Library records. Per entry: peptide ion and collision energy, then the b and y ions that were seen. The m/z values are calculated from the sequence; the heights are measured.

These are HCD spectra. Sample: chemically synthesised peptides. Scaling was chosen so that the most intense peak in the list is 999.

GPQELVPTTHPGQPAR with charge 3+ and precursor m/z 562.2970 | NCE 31
155.0815 260 b2
172.1080 92 y3++
175.1190 188 y1
246.1561 21 y2
283.1401 155 b3
313.1745 119 y6++
343.2088 102 y3
381.7039 58 y7++
412.1827 108 b4
432.2278 87 y8++
471.2674 25 y4
482.7516 74 y9++
525.2667 85 b5
528.2889 96 y5
531.2780 999 y10++
580.8122 346 y11++
607.8118 3 b12++
624.3351 57 b6
625.3416 730 y6
637.3542 100 y12++
701.8755 98 y13++
762.4006 100 y7
765.9048 23 y14++
863.4482 49 y8
964.4959 43 y9
1060.5422 13 b10
1061.5487 347 y10
1160.6171 10 y11
1273.7012 2 y12
1402.7438 1 y13

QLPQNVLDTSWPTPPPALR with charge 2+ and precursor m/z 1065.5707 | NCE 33
175.1190 204 y1
242.1499 65 b2
288.2030 54 y2
339.2027 53 b3
456.2929 102 y4
553.3456 121 y5
650.3984 753 y6
680.3726 34 b6
751.4461 82 y7
848.4988 999 y8
944.9995 43 y17++
1034.5781 276 y9
1121.6102 185 y10
1222.6578 333 y11
1337.6848 441 y12
1450.7689 554 y13
1549.8373 138 y14
1663.8802 104 y15
1888.9916 120 y17

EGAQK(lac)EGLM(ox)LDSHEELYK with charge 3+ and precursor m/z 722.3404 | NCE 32
147.1128 999 y1
187.0713 474 b2
258.1085 150 b3
310.1761 547 y2
386.1670 133 b4
386.6772 54 b7++
409.7058 13 y6++
443.2193 51 b8++
453.2218 121 y7++
510.7353 24 y8++
552.3028 241 y4
567.2773 166 y9++
573.2790 12 b10++
586.2831 186 b5
640.7950 420 y10++
674.3085 56 b12++
681.3454 214 y5
697.3370 162 y11++
725.8478 573 y12++
790.3691 693 y13++
818.4043 126 y6
871.8805 32 b15++
885.4312 65 b8
890.4271 536 y14++
905.4363 426 y7
928.4225 96 b16++
1018.4857 147 y17++
1020.4633 296 y8
1133.5474 344 y9
1280.5828 128 y10
1393.6667 75 y11
1579.7308 19 y13

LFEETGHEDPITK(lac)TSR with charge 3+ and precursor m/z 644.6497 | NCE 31
175.1190 454 y1
182.1030 8 y3++
261.1598 519 b2
262.1510 273 y2
282.1610 54 y4++
332.6848 95 y5++
363.1987 311 y3
390.2024 51 b3
437.7533 143 y7++
529.7249 113 b9++
563.3148 290 y4
628.3175 548 y10++
656.8282 82 y11++
664.3624 956 y5
677.3141 7 b6
707.3521 166 y12++
771.8734 692 y13++
777.4465 120 y6
785.3752 30 b13++
836.3947 999 y14++
874.4993 875 y7
909.9288 692 y15++
943.4156 57 b8
989.5262 147 y8
1058.4425 141 b9
1118.5688 202 y9
1155.4952 83 b10
1255.6277 33 y10
1312.6492 54 y11